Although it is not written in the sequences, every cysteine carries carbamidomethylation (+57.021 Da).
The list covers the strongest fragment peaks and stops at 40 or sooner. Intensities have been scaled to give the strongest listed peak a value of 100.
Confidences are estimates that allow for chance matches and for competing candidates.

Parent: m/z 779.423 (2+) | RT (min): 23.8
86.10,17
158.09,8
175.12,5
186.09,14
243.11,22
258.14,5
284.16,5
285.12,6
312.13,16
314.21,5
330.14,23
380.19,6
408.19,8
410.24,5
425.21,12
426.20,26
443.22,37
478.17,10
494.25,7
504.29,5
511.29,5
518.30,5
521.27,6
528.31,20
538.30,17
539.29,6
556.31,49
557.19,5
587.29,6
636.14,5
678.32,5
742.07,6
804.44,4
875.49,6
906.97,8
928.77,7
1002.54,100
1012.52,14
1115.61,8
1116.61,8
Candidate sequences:
* NAGSLIPTMAVSQLR (prob. 99%)
Modifications: none
Calculated monoisotopic mass: 1556.8345 Da
Share of listed intensity explained: 76%
Backbone bonds with an ion: 7 of 14
Stretches of unproven order: N1-A2, P7-T8, M9-L14
Annotation: imm. L/I 86.10 | a2 158.09 | y1 175.12 | b2 186.09 | b3 243.11 | internal GSL 258.14 | b4-H2O 312.13 | b4 330.14 | b5-H2O 425.21 | b5-NH3 426.20 | b5 443.22 | a6 528.31 | b6-H2O 538.30 | b6-NH3 539.29 | b6 556.31 | internal PTMAVS 587.29 | y7 804.44 | y9 1002.54 | y10 1115.61 | y10 M+1 1116.61

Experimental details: Proteins were cut into peptides with trypsin. Precursors were fragmented using CID.